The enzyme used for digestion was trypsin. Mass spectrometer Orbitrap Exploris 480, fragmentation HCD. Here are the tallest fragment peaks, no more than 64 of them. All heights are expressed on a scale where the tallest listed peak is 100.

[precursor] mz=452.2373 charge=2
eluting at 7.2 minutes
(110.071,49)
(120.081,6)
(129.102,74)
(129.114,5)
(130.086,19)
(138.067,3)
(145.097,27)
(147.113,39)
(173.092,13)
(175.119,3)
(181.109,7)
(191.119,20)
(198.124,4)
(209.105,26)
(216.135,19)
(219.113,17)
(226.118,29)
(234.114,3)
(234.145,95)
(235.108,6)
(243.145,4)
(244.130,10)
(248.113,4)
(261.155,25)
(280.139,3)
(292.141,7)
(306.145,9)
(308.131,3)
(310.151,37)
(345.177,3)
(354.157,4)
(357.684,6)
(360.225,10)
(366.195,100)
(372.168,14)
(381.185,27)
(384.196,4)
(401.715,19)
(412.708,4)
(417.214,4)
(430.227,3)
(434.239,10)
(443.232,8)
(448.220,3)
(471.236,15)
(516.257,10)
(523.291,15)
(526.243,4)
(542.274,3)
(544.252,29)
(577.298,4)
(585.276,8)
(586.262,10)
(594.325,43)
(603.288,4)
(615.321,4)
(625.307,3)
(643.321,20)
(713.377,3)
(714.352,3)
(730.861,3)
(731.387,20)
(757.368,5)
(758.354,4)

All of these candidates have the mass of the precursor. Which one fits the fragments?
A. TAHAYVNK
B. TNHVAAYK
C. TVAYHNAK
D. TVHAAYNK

It is A, TAHAYVNK. b and y ions that find a matching peak: 14 for A, 3 for B, 3 for C and 5 for D.

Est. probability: 0.99
Explained peaks: 147.113 is y1; 261.155 is y2; 360.225 is y3; 523.291 is y4; 594.325 is y5; 731.387 is y6; 366.195 is y6²⁺; 401.715 is y7²⁺; 173.092 is b2; 310.151 is b3; 381.185 is b4; 544.252 is b5; 643.321 is b6; 757.368 is b7; 129.102 is y1-H2O; 130.086 is y1-NH3; 243.145 is y2-H2O; 244.130 is y2-NH3; 577.298 is y5-NH3; 714.352 is y6-NH3; 357.684 is y6-NH3²⁺; 292.141 is b3-H2O; 526.243 is b5-H2O; 625.307 is b6-H2O; 145.097 is a2; 516.257 is a5; 615.321 is a6; 443.232 is precursor-H2O²⁺; 181.109 is int AH-CO; 209.105 is int AH; 235.108 is int AY; 280.139 is int AHA; 372.168 is int HAY; 448.220 is int AYVN; 471.236 is int HAYV; 110.071 is imm H